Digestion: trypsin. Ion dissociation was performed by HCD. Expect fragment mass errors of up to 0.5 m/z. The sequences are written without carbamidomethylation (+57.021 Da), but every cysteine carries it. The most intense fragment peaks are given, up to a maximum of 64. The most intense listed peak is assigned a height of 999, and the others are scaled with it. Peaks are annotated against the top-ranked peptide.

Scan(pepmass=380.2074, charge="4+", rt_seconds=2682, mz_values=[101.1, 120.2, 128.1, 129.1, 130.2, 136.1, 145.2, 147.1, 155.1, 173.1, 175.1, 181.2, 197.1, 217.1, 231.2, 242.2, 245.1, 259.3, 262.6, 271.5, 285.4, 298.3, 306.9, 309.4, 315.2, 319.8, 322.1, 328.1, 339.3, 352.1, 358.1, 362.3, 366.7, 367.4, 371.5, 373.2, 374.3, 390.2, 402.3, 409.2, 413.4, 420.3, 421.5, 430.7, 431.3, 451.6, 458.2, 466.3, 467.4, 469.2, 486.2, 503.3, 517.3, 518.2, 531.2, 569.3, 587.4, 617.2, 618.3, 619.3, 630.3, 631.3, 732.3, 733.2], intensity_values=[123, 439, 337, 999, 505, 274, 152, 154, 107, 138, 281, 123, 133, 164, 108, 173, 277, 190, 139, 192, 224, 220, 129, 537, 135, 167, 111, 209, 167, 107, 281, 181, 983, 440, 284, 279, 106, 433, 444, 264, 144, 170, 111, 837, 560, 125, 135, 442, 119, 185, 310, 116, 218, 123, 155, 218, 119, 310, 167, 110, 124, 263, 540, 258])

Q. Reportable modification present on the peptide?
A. None to report.

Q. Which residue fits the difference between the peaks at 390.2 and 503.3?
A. Peak-to-peak difference 113.1; matches leucine or isoleucine (L/I), residue mass 113.1.

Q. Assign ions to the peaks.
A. 175.1: y1 +R, 390.2: y3 +SK, 503.3: y4 +I, 732.3: y6 +TQ, 366.7: y6++, 402.3: y7++ +A, 466.3: y8++ +Q, 129.1: b2++ +KQ, 587.4: b5 +SQD, 373.2: y3-NH3, 101.1: a1, 631.3: y5 or y11++, 733.2: y6 M+1

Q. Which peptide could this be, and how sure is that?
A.
1) KQSQDQATQISKR | 0.99